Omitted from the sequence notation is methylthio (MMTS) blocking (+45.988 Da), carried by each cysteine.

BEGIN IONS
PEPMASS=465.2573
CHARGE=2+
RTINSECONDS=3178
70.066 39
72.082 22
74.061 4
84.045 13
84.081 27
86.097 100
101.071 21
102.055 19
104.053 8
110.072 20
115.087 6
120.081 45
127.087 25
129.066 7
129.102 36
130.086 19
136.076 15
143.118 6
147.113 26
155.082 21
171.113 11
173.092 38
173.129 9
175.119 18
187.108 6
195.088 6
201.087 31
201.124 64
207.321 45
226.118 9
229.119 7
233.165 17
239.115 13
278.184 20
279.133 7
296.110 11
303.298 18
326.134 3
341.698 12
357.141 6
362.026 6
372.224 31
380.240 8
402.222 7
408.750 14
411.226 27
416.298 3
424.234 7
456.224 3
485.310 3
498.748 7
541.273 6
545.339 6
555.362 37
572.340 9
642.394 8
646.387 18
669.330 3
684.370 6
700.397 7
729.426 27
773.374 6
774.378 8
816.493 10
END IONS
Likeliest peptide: AESSPGLLR
Confidence: 0.95
Modified residues: none | Chemical formula: C39H68N12O14 | Error: +2.4 ppm | Share of listed intensity explained: 32% | Cleavages seen: 4 of 8
Peak assignments:
mz,ion
86.097,L/I immonium
70.066,P immonium
173.092,a2
555.362,y5
201.087,b2
729.426,y7
278.184,y5++
102.055,E immonium
175.119,y1
84.045,E-H2O immonium
642.394,y6
357.141,b4-H2O

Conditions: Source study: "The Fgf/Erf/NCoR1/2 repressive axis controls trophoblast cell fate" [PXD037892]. Organism(s): Mus musculus. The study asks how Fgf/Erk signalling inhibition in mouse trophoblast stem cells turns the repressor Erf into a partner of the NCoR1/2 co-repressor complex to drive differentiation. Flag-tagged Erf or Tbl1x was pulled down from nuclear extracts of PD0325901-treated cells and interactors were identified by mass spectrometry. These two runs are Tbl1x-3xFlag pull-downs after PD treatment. Anti-FLAG M2 co-immunoprecipitation from nuclear extracts of Tbl1x-3xFlag trophoblast stem cells; on-bead trypsin/LysC digestion; nano RSLC coupled to Orbitrap Fusion Lumos or Q Exactive HF. Experimental condition: strain: TSGFP trophoblast stem cell line; material: trophoblast stem cells; genotype: Tbl1x-3xFlag overexpression; treatment: PD0325901; dose: 3 µM; extract: anti-FLAG co-immunoprecipitation of nuclear extract, on-bead digest; method: Q Exactive HF. The protease used was trypsin. Fragmentation method: HCD.